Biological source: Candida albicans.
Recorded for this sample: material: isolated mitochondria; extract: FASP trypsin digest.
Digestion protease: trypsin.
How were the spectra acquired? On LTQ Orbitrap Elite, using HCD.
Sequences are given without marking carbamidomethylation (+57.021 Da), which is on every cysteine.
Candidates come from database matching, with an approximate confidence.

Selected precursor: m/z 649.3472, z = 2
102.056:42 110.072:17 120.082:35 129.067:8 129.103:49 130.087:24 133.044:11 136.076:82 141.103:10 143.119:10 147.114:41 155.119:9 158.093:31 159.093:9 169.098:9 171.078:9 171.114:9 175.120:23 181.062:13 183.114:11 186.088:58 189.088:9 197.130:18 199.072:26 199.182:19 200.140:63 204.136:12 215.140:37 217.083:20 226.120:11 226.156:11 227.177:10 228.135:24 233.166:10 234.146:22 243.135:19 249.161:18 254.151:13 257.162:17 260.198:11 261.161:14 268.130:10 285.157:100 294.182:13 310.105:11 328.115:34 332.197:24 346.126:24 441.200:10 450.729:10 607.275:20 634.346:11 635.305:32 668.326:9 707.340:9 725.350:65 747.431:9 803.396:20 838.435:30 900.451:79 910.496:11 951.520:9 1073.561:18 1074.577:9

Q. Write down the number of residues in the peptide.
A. It contains 12 residues.

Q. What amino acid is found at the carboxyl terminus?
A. Lysine (K)

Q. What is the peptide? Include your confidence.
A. {"NAVLPPAPEDFK": "high"}

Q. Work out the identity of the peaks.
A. {"102.056": "Imm-E", "120.082": "Imm-F", "129.103": "y1-H2O", "130.087": "y1-NH3", "147.114": "y1", "158.093": "a2", "186.088": "b2", "257.162": "a3", "268.130": "b3-NH3", "285.157": "b3", "294.182": "y2", "450.729": "y8²⁺", "607.275": "internal-PPAPED", "635.305": "y5", "803.396": "y7", "900.451": "y8"}
Probable co-eluting peptide: ESELLGGTFESK, 2+, precursor 648.82. Ions: b2 217.083, y2 234.146, b3 346.126, y6 668.326, y7 725.350, y8 838.435, y9 951.520